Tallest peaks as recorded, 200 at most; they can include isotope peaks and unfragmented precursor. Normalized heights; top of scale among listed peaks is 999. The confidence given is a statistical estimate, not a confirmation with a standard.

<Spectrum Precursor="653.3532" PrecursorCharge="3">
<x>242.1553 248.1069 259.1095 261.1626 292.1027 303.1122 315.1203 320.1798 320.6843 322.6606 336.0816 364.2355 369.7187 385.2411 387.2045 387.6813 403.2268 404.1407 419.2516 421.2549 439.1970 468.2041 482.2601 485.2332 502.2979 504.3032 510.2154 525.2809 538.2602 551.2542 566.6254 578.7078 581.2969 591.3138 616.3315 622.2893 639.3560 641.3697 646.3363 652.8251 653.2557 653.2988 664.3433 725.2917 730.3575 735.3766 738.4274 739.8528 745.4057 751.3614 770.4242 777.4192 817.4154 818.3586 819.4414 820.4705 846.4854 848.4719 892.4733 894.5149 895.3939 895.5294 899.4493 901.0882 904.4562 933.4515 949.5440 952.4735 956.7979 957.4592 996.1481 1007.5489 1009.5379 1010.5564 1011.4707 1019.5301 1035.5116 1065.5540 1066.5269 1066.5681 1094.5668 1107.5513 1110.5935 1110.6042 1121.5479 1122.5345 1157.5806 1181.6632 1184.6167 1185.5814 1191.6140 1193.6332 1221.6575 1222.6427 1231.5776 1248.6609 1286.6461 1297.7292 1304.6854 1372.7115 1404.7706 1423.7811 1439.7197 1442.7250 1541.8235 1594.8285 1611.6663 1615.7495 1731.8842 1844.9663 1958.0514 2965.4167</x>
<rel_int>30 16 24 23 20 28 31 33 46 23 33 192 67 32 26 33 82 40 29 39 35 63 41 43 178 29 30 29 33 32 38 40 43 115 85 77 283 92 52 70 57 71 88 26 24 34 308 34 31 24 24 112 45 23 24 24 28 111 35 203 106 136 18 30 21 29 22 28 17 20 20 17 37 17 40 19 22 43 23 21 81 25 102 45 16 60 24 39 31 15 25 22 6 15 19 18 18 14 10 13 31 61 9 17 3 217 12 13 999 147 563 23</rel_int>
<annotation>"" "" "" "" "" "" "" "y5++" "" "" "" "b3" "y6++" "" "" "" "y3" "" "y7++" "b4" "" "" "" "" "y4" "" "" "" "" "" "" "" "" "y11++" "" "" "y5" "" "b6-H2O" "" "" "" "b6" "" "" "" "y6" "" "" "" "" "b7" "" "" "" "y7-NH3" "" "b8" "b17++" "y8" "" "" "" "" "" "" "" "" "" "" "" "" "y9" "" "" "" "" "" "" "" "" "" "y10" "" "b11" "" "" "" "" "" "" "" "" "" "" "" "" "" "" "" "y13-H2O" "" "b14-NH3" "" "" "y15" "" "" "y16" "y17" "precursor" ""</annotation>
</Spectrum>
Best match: IIHGN(+0.98)QIATN(+0.98)GVVHVIDR [more likely than not, 65%] or IIHGNQ(+0.98)IATN(+0.98)GVVHVIDR [less likely, 30%]
Species: Homo sapiens

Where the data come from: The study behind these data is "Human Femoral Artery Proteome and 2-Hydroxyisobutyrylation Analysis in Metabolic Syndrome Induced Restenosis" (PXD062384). Taxon: Homo sapiens. The protease here was trypsin. The instrument in this experiment was timsTOF Pro. The peak lists were processed by MaxQuant, which moves fragments of known charge to their 1+ m/z.